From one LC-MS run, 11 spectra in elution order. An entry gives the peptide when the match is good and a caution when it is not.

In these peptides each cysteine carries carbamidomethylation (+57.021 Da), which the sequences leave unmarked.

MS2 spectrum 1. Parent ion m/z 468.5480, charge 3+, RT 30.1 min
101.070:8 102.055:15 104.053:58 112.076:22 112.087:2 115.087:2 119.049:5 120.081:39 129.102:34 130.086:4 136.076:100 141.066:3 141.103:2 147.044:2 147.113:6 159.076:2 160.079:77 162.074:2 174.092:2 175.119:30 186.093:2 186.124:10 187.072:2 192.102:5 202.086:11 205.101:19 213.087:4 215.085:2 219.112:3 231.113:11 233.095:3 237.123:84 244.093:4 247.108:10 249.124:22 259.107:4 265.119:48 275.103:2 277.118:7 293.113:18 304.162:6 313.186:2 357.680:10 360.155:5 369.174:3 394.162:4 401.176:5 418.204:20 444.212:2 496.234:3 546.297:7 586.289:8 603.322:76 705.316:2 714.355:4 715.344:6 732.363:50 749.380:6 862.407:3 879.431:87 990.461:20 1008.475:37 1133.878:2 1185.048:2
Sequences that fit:
  MTYEFEGKNER	almost certain, 99%
Mods: none | Elemental formula: C60H90N16O21S | Mass error: +2.5 ppm | Protein: RNA-binding protein KhpB (khpB, A0AAE6M8Q9) | Residues: 1-11 | Neutral mass: 1402.622 Da
Identified fragments:
| m/z | ion |
|---|---|
| 136.08 | Y immonium |
| 879.43 | y_7+ |
| 237.12 | int(TY-CO) |
| 603.32 | y_5+ |
| 104.05 | M immonium |
| 732.36 | y_6+ |
| 265.12 | int(TY) |
| 120.08 | F immonium |
| 1008.48 | y_8+ |
| 175.12 | y_1+ |
| 249.12 | int(EF-CO) |
| 418.20 | y_3+ |
| 990.46 | y_8-H2O+ |
| 205.10 | a_2+ |
| 293.11 | int(YE) |
| 102.06 | E immonium |
| 247.11 | int(TY-H2O) |
| 186.12 | int(GK) |
| 357.68 | y_6-H2O++ |
| 586.29 | y_5-NH3+ |
| 277.12 | int(EF) |
| 546.30 | y_4+ |
| 304.16 | y_2+ |
| 401.18 | y_3-NH3+ |
| 394.16 | int(TYE) |
| 259.11 | int(EF-H2O) |
| 244.09 | int(NE) |
| 714.36 | y_6-H2O+ |
| 233.10 | b_2+ |
| 862.41 | y_7-NH3+ |
| 215.09 | b_2-H2O+ |
| 275.10 | int(YE-H2O) |
| 112.09 | R-NH3 immonium |
| 187.07 | int(EG) |
| 159.08 | int(EG-CO) |

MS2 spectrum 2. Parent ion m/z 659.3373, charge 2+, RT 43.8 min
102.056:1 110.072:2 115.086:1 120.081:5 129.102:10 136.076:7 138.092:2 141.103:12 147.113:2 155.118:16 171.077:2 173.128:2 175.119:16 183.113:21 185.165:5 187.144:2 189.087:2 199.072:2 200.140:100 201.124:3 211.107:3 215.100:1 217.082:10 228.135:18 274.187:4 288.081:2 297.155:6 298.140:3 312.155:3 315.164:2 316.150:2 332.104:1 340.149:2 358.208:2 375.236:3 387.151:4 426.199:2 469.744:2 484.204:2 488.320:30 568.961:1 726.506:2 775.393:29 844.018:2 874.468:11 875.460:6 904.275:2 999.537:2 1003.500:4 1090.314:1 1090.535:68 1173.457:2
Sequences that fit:
  NISEVDGDLTVR	almost certain, 99%
Mods: none | Elemental formula: C54H92N16O22 | Mass error: +2.2 ppm | Protein: Methyl-accepting chemotaxis protein (FUT82_12410, A0AAE6IUZ8) | Residues: 373-384 | Neutral mass: 1316.660 Da
Identified fragments:
| m/z | ion |
|---|---|
| 200.14 | a_2+ |
| 1090.54 | y_10+ |
| 488.32 | y_4+ |
| 775.39 | y_7+ |
| 183.11 | int(IS-H2O) |
| 228.14 | b_2+ |
| 175.12 | y_1+ |
| 874.47 | y_8+ |
| 217.08 | int(SE) |
| 297.16 | b_3-H2O+ |
| 387.15 | int(VDGD) |
| 274.19 | y_2+ |
| 1003.50 | y_9+ |
| 375.24 | y_3+ |
| 211.11 | b_2-NH3+ |
| 298.14 | b_3-NH3+ |
| 201.12 | int(IS) |
| 189.09 | int(SE-CO) |
| 358.21 | y_3-NH3+ |
| 199.07 | int(SE-H2O) |
| 316.15 | int(SEV) |
| 315.16 | b_3+ |
| 426.20 | b_4-H2O+ |
| 288.08 | int(DGD) |
| 173.13 | int(IS-CO) |
| 102.06 | E immonium |

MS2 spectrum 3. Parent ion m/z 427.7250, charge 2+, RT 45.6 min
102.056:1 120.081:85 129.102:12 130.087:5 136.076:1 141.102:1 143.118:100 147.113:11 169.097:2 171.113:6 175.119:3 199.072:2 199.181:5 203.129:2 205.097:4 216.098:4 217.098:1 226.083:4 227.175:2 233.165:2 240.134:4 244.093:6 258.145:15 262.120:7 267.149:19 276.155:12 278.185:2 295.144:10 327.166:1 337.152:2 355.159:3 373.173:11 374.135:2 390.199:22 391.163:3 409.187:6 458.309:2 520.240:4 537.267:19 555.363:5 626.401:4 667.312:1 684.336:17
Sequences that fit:
  GIFFNEK	almost certain, 99%
Mods: none | Elemental formula: C41H59N9O11 | Mass error: +2.4 ppm | Neutral mass: 853.435 Da
Identified fragments:
| m/z | ion |
|---|---|
| 143.12 | a_2+ |
| 120.08 | F immonium |
| 390.20 | y_3+ |
| 537.27 | y_4+ |
| 267.15 | int(FF-CO) |
| 684.34 | y_5+ |
| 258.15 | y_2-H2O+ |
| 129.10 | y_1-H2O+ |
| 276.16 | y_2+ |
| 373.17 | y_3-NH3+ |
| 147.11 | y_1+ |
| 295.14 | int(FF) |
| 262.12 | int(FN) |
| 244.09 | int(NE) |
| 171.11 | b_2+ |
| 409.19 | int(FFN) |
| 130.09 | y_1-NH3+ |
| 226.08 | int(NE-H2O) |
| 216.10 | int(NE-CO) |
| 520.24 | y_4-NH3+ |
| 391.16 | int(FNE) |
| 667.31 | y_5-NH3+ |
| 102.06 | E immonium |

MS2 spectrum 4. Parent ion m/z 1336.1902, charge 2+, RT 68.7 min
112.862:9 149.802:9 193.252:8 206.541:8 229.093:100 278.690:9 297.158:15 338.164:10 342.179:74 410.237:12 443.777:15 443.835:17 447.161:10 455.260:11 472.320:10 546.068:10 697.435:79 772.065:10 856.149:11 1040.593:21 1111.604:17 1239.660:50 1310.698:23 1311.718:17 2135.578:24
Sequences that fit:
  NNILQQSTMAM[+15.9949]LAQANTQPQAILR	about even, 50%
  NNILQQSTM[+15.9949]AMLAQANTQPQAILR	about even, 40%
Too few site-determining ions to place the modification firmly.
Protein: Flagellin (flaB, A0A0B7GXE1) | Residues: 259-282 | Neutral mass: 2670.366 Da
Identified fragments under the best match:
| m/z | ion |
|---|---|
| 229.09 | b_2+ |
| 697.44 | y_6+ |
| 342.18 | b_3+ |
| 1239.66 | y_11+ |
| 1310.70 | y_12+ |
| 1040.59 | y_9+ |
| 1111.60 | y_10+ |
| 297.16 | int(PQA) |
| 410.24 | int(PQAI) |
| 455.26 | b_4+ |
| 472.32 | y_4+ |

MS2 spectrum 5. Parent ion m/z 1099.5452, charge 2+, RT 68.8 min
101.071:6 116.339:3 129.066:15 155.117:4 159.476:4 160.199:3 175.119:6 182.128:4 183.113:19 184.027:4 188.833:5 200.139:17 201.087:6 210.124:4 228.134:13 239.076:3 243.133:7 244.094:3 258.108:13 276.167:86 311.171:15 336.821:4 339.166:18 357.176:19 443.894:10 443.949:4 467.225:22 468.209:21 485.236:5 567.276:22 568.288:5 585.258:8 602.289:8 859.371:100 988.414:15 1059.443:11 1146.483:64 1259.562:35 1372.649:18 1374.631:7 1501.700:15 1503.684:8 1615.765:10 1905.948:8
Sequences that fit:
  QVGAEVIELLSAEPCPNDTR	almost certain, 99%
Mods: only the fixed ones | Elemental formula: C92H152N26O34S | Mass error: +3.3 ppm | Protein: TldD/PmbA family protein (FUT82_12645, A0A0B7GX77) | Residues: 217-236 | Neutral mass: 2197.076 Da
Identified fragments:
| m/z | ion |
|---|---|
| 859.37 | y_7+ |
| 276.17 | y_2+ |
| 1146.48 | y_10+ |
| 1259.56 | y_11+ |
| 467.23 | b_5-H2O+ |
| 567.28 | b_6-NH3+ |
| 468.21 | b_5-NH3+ |
| 357.18 | int(VGAE) |
| 339.17 | b_4-NH3+ |
| 1372.65 | y_12+ |
| 200.14 | a_2+ |
| 988.41 | y_8+ |
| 1501.70 | y_13+ |
| 129.07 | int(GA) |
| 258.11 | int(GAE) |
| 228.13 | b_2+ |
| 1059.44 | y_9+ |
| 602.29 | y_5+ |
| 585.26 | y_5-NH3+ |
| 243.13 | int(IE) |
| 175.12 | y_1+ |
| 101.07 | a_1+ |
| 201.09 | int(AE) |
| 485.24 | b_5+ |
| 210.12 | b_2-H2O+ |

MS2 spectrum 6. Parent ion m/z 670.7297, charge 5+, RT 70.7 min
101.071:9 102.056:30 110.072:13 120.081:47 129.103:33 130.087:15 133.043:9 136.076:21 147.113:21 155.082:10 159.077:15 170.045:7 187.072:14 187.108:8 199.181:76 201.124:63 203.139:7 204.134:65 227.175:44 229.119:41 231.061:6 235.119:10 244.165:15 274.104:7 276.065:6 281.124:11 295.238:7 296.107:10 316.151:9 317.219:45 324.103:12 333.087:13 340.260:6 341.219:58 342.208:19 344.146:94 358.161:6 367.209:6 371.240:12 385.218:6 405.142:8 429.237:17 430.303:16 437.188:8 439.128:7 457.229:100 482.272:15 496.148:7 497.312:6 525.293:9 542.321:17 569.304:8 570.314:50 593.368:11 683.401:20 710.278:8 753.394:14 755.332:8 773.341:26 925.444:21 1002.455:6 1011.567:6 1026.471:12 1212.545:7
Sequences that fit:
  ELRDSGDTQLQNEDDVKEFLSTFLSPHTK	about even, 60%
  none of these	about even, 40%
Neutral mass: 3348.612 Da
Identified fragments:
| m/z | ion |
|---|---|
| 120.08 | F immonium |
| 129.10 | y_1-H2O+ |
| 102.06 | a_1+ |
| 773.34 | b_7+ |
| 147.11 | y_1+ |
| 130.09 | y_1-NH3+ |
| 482.27 | y_4+ |
| 110.07 | H immonium |
| 371.24 | a_3+ |
| 101.07 | Q immonium |
| 755.33 | b_7-H2O+ |
| 569.30 | y_5+ |
| 367.21 | y_3-H2O+ |
| 1002.46 | b_9+ |
| 385.22 | y_3+ |
Probably co-isolated: IIDDILIGETGDCYILGK/3 at m/z 670.02, with y_2+ 204.13, b_2+ 227.18, y_3+ 317.22, y_4+ 430.30, b_4+ 457.23, b_5+ 570.31, y_5+ 593.37, b_6+ 683.40, y_6+ 753.39, y_8+ 925.44

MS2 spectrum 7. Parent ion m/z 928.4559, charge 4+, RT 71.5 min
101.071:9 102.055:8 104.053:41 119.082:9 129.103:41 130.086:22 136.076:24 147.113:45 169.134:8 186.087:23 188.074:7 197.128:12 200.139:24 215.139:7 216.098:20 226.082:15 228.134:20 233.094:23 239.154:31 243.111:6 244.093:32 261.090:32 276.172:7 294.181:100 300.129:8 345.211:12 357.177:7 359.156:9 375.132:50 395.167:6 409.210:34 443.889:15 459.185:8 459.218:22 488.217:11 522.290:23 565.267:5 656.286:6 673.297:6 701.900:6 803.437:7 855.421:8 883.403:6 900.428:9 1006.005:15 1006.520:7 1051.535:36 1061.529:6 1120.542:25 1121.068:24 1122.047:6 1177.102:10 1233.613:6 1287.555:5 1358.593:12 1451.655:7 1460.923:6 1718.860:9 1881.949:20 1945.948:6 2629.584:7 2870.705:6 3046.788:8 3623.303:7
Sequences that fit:
  MENINANINTNEITQENYSDALREQLAVIDFK	highly likely, 90%
Mods: none | Elemental formula: C158H252N44O57S | Mass error: +1.4 ppm | Protein: CheR methyltransferase, SAM binding domain protein (cheR, A0A0B7GXL6) | Residues: 1-32 | Neutral mass: 3709.794 Da
Identified fragments:
| m/z | ion |
|---|---|
| 294.18 | y_2+ |
| 375.13 | b_3+ |
| 147.11 | y_1+ |
| 104.05 | M immonium |
| 129.10 | y_1-H2O+ |
| 409.21 | y_3+ |
| 261.09 | b_2+ |
| 244.09 | int(EN) |
| 1120.54 | y_19++ |
| 200.14 | int(NI-CO) |
| 136.08 | Y immonium |
| 233.09 | a_2+ |
| 522.29 | y_4+ |
| 186.09 | int(NA) |
| 130.09 | y_1-NH3+ |
| 1881.95 | y_16+ |
| 228.13 | int(NI) |
| 216.10 | int(NT) |
| 1006.01 | y_17++ |
| 226.08 | int(EN-H2O) |
| 1358.59 | b_12+ |
| 197.13 | int(IT-H2O) |
| 488.22 | b_4+ |
| 1177.10 | y_20++ |
| 900.43 | b_8+ |
| 359.16 | int(TQE) |
| 101.07 | Q immonium |
| 459.19 | int(NTNE) |
| 102.06 | E immonium |
| 300.13 | int(NAN) |
| 357.18 | int(ENI) |
| 215.14 | int(IT) |
| 276.17 | y_2-H2O+ |
| 1061.53 | y_18-NH3++ |
| 883.40 | b_8-NH3+ |
| 673.30 | b_6+ |
| 701.90 | y_12++ |

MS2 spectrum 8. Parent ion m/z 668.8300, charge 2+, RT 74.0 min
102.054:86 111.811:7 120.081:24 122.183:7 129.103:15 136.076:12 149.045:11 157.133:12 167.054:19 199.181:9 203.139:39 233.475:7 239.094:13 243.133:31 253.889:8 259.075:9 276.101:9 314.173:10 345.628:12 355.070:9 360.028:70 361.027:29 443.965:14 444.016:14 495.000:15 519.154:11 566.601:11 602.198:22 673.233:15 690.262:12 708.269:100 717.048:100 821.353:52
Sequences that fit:
  QM[+15.9949]METALEAIIA	highly likely, 85%
  none of these	less likely, 15%
Mods: oxidation on M2 | Elemental formula: C56H97N13O20S2 | Mass error: +3.0 ppm | Protein: Uridine phosphorylase (deoD, A0A0B7GV64) | Residues: 222-233 | Neutral mass: 1335.645 Da
Identified fragments:
| m/z | ion |
|---|---|
| 708.27 | b_6+ |
| 102.05 | E immonium |
| 821.35 | b_7+ |
| 203.14 | y_2+ |
| 690.26 | b_6-H2O+ |
| 519.15 | b_4-NH3+ |
| 314.17 | int(ALE) |
| 259.08 | b_2-NH3+ |
| 276.10 | b_2+ |

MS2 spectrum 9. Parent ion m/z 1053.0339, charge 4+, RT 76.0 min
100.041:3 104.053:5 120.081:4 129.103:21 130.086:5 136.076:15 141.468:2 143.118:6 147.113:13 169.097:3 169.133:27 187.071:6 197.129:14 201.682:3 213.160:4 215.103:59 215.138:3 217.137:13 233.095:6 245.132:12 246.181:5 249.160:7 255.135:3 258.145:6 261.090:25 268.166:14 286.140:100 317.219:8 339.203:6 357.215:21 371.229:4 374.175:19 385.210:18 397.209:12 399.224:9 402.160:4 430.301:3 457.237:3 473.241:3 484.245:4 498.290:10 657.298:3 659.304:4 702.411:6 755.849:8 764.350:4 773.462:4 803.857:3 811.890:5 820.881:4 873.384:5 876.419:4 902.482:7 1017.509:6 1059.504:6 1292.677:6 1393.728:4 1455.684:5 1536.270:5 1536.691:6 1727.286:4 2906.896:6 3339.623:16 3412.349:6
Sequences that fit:
  VDAVIMELPVAESYQQAHSDLTLAAYTFKDEAGGSAIAVK	highly likely, 90%
Mods: none | Elemental formula: C187H294N46O62S | Mass error: +1.8 ppm | Protein: ABC transporter, substrate-binding protein, family 3 (FUT82_03680, A0A0B7GX12) | Residues: 200-239 | Neutral mass: 4208.106 Da
Identified fragments:
| m/z | ion |
|---|---|
| 286.14 | b_3+ |
| 215.10 | b_2+ |
| 169.13 | int(PV-CO) |
| 261.09 | int(ME) |
| 357.22 | a_4+ |
| 129.10 | y_1-H2O+ |
| 374.18 | int(IME) |
| 385.21 | b_4+ |
| 136.08 | Y immonium |
| 268.17 | int(PVA) |
| 197.13 | int(PV) |
| 217.14 | int(IM-CO) |
| 147.11 | y_1+ |
| 245.13 | int(IM) |
| 397.21 | int(PVAE) |
| 498.29 | b_5+ |
| 399.22 | int(DAVI) |
| 317.22 | y_3+ |
| 902.48 | y_10+ |
| 1017.51 | y_11+ |
| 233.10 | int(ME-CO) |
| 187.07 | int(DA) |
| 1292.68 | y_13+ |
| 702.41 | y_8+ |
| 258.15 | a_3+ |
| 246.18 | y_2+ |
| 104.05 | M immonium |
| 130.09 | y_1-NH3+ |
| 1536.27 | y_29++ |
| 1393.73 | y_14+ |
| 213.16 | int(VI) |
| 773.46 | y_9+ |
| 120.08 | F immonium |
| 430.30 | y_4+ |
| 473.24 | int(VIME) |
| 215.14 | int(LT) |

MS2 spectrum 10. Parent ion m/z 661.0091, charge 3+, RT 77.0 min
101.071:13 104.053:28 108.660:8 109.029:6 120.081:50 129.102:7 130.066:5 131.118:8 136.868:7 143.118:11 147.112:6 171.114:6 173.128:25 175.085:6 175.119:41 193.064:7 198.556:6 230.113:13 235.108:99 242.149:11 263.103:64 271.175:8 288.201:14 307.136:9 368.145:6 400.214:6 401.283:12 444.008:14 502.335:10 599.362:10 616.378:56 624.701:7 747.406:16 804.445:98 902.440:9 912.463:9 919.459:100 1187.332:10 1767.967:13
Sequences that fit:
  DFIQTGISSIDGMNTLIR	almost certain, 99%
Mods: none | Elemental formula: C85H141N23O29S | Mass error: +3.5 ppm | Neutral mass: 1980.005 Da
Identified fragments:
| m/z | ion |
|---|---|
| 919.46 | y_8+ |
| 235.11 | a_2+ |
| 804.45 | y_7+ |
| 263.10 | b_2+ |
| 616.38 | y_5+ |
| 120.08 | F immonium |
| 175.12 | y_1+ |
| 104.05 | M immonium |
| 747.41 | y_6+ |
| 288.20 | y_2+ |
| 101.07 | Q immonium |
| 230.11 | int(QT) |
| 401.28 | y_3+ |
| 143.12 | int(GI-CO) |
| 242.15 | int(IQ) |
| 502.34 | y_4+ |
| 599.36 | y_5-NH3+ |
| 902.44 | y_8-NH3+ |
| 271.18 | y_2-NH3+ |
| 171.11 | int(GI) |

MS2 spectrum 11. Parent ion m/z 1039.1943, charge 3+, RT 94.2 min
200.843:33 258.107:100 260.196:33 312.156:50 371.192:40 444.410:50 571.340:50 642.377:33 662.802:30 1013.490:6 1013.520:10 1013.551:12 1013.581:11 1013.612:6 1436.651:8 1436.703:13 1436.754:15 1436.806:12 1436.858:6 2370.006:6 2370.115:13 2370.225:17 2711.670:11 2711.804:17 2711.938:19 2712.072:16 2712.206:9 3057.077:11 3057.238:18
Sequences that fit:
  ADALVAVTDSDELNM[+15.9949]IICGVAEGIAPDVLK	about even, 60%
  none of these	about even, 40%
Neutral mass: 3114.561 Da
Identified fragments:
| m/z | ion |
|---|---|
| 258.11 | b_3+ |
| 571.34 | y_5+ |
| 312.16 | int(PDV) |
| 371.19 | b_4+ |
| 642.38 | y_6+ |
| 260.20 | y_2+ |

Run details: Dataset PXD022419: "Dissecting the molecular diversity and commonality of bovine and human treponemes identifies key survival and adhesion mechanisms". Digest: trypsin. Spectra were acquired on Q Exactive.